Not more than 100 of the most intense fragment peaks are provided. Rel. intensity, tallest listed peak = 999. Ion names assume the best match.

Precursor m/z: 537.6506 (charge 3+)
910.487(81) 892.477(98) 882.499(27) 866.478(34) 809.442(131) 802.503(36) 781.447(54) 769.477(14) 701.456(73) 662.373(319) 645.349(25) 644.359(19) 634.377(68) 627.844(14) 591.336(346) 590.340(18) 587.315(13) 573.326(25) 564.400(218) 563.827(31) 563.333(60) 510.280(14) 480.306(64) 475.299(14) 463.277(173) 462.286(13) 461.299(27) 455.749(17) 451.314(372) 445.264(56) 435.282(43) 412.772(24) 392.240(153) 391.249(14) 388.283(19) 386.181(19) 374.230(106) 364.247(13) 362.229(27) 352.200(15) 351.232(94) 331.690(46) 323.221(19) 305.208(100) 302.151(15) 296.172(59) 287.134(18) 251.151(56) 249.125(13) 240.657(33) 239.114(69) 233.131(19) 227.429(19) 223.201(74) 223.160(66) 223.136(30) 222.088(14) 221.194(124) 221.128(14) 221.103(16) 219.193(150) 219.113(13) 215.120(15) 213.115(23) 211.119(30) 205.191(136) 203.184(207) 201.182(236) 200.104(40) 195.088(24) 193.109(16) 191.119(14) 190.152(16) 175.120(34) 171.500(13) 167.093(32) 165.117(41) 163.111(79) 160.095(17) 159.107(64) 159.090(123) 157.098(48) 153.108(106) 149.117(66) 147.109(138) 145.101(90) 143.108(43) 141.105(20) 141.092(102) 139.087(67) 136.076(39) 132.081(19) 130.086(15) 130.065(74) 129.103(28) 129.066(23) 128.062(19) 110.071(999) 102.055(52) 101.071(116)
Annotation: 451.314 (y(1) +K[iTRAQ8plex]), 564.400 (y(2) +L), 701.456 (y(3) +H), 351.232 (y(3) 2+), 802.503 (y(4) +T), 392.240 (b(1) +[iTRAQ8plex]-S), 463.277 (b(2) +A), 591.336 (b(3) +Q), 662.373 (b(4) +A), 809.442 (b(5) +F), 910.487 (b(6) +T), 445.264 (b(2)-H2O), 573.326 (b(3)-H2O), 644.359 (b(4)-H2O), 645.349 (b(4)-NH3), 892.477 (b(6)-H2O), 364.247 (a(1)), 435.282 (a(2)), 634.377 (a(4)), 781.447 (a(5)), 200.104 (internal AQ), 211.119 (internal TH-CO), 219.113 (internal AF), 221.103 (internal TH-H2O), 239.114 (internal TH), 386.181 (internal FTH), 101.071 (imm. Q), 110.071 (imm. H), 305.208 (tag ion)
Possible sequences:
- [iTRAQ8plex]-SAQAFTHLK[iTRAQ8plex] (confidence 0.99)
Modifications: an iTRAQ 8-plex tag on the N-terminus and an iTRAQ 8-plex tag on K9; Precursor mass error: -6.3 ppm; Bonds covered: 8 of 8; Measured neutral mass: 1609.930 Da

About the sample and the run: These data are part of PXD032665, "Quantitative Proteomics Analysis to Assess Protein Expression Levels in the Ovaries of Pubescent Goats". Origin (species): Capra hircus. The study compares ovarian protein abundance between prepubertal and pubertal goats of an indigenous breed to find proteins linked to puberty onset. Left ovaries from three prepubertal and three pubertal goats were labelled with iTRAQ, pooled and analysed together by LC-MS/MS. Sample conditions: strain: Anhui white goat; material: ovary; itraq mix: prepubertal and pubertal ovaries. Proteolysis was carried out with trypsin. Which instrument? Q Exactive HF.